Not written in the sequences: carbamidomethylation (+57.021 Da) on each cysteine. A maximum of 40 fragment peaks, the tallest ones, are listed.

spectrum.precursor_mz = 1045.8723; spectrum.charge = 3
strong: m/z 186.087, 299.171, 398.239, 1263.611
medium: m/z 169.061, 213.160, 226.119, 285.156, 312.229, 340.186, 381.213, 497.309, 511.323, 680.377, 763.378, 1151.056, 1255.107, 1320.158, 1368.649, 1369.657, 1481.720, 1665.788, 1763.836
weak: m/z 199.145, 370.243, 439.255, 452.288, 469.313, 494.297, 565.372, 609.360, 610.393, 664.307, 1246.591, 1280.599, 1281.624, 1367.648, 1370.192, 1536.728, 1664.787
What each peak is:
381.213 → y3 +SFK
494.297 → y4 +I
680.377 → y5 +W
1536.728 → y12
1664.787 → y13 +Q
1763.836 → y14 +V
1151.056 → y19++
1263.611 → y21++ +PQ
1320.158 → y22++ +I
186.087 → b2 +GQ
299.171 → b3 +L
398.239 → b4 +V
497.309 → b5 +V
610.393 → b6 +I
1255.107 → y21-NH3++
169.061 → b2-NH3
370.243 → a4
469.313 → a5
199.145 → internal VV
213.160 → internal LV
226.119 → internal PQ
312.229 → internal LVV
664.307 → internal PQGFAY
1665.788 → y13 M+1
Sequences that fit:
  GQLVVIPQGFAYVVQSHQNNFEWISFK: very likely, 90%
Mods: none | Monoisotopic mass: 3134.5978 Da | Precursor mass error: -0.9 ppm | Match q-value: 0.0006 | Observed mass: 3134.595 Da | Order not fixed by the main ion series: G1-Q2, P7-Q8, G9-V13, S16-E22, S25-K27

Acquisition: The sample: organism: Brassica napus; material: rapeseed protein isolate; extract: alkaline extraction, acid precipitation, soluble at pH 7.2, ultrafiltration 3 kDa. The protein sample was treated with trypsin for digestion. Measured on Orbitrap Exploris 480 (HCD).